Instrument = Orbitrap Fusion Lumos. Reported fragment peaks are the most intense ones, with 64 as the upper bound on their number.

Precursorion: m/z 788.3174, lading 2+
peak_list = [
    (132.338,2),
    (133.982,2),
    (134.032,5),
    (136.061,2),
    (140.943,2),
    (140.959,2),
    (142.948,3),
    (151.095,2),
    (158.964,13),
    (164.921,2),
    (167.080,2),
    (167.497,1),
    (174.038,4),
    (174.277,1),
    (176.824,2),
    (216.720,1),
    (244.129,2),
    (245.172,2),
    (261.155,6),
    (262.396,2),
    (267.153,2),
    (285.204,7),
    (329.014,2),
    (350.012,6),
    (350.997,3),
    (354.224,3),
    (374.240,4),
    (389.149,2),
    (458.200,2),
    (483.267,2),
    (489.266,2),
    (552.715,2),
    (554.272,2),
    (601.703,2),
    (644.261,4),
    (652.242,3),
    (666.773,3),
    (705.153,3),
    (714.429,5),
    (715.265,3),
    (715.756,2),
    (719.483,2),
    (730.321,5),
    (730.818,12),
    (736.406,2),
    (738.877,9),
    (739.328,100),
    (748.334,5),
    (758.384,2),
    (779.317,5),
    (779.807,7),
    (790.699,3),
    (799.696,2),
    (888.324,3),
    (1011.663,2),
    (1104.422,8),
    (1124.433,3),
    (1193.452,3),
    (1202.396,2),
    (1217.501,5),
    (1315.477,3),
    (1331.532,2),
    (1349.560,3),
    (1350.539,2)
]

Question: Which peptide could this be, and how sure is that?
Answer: RKS(ph)EGEC(cam)C(cam)DLNK, 99%

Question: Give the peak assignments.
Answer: 739.328 (prec-H3PO4++); 1104.422 (b9-H3PO4); 779.807 (prec-NH3++); 285.204 (b2); 261.155 (y2); 779.317 (prec-H2O++); 1217.501 (b10-H3PO4); 374.240 (y3); 1315.477 (b10); 715.265 (b11++); 1193.452 (y10-H3PO4); 1124.433 (y9); 354.224 (b3-H3PO4); 1202.396 (b9); 552.715 (b9-H3PO4++); 601.703 (b9++); 489.266 (y4); 715.756 (b11++ isotope); 244.129 (y2-NH3); 483.267 (b4-H3PO4); 389.149 (int C(cam)DL)

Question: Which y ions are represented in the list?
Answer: y2, y3, y4 and y9.

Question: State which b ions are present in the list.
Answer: b2, b9, b10 and b11.